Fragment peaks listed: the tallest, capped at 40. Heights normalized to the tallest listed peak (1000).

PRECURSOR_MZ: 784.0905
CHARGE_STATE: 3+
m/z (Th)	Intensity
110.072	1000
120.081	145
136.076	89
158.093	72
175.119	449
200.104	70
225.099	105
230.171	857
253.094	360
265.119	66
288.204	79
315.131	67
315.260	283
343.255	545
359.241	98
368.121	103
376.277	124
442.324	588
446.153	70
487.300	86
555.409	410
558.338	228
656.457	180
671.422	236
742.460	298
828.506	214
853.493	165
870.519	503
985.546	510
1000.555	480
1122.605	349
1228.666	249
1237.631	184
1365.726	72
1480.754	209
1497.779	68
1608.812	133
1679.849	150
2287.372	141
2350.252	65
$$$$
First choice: [+229.1629]-IVITGDGDIDHDQALAQAIR
Conf.: firm
Other contenders: nothing close
Molecular formula: C98[13C]4H169N28[15N]O34; Error: +0.2 ppm; Share of listed intensity explained: 93%; Bond coverage: 17 of 19; Protein match: Band 4.1-like protein 2 (EPB41L2, O43491); Position in protein: 958-977; Taxon: Homo sapiens; Residues whose order the peaks leave open: G5-D6, G7-D8
Assignments:
110.072,imm. H
158.093,y1-17
175.119,y1
200.104,internal QA
225.099,internal DH-28
230.171,tag ion
253.094,internal DH
288.204,y2
315.131,internal DQA
315.260,a1
343.255,b1
359.241,y3
368.121,internal DHD
442.324,b2
487.300,y4
555.409,b3
558.338,y5
656.457,b4
671.422,y6
742.460,y7
828.506,b6
853.493,y8-17
870.519,y8
985.546,y9
1000.555,b8
1122.605,y10
1228.666,b10
1237.631,y11
1365.726,b11
1480.754,b12
1608.812,b13
1679.849,b14
2350.252,parent

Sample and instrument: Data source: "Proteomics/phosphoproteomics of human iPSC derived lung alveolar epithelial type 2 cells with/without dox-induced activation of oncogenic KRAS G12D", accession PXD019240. The origin of the sample is Homo sapiens. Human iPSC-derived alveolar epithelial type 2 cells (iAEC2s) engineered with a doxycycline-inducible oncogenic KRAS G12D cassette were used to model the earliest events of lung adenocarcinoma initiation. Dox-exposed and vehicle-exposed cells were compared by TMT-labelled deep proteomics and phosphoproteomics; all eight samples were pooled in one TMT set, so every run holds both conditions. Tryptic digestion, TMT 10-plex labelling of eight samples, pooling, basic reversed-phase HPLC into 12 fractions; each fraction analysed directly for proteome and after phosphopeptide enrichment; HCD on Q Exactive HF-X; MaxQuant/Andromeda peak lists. Enzyme: trypsin. Data were collected on Q Exactive HF-X. Note that fragments of known charge are reported as if singly charged.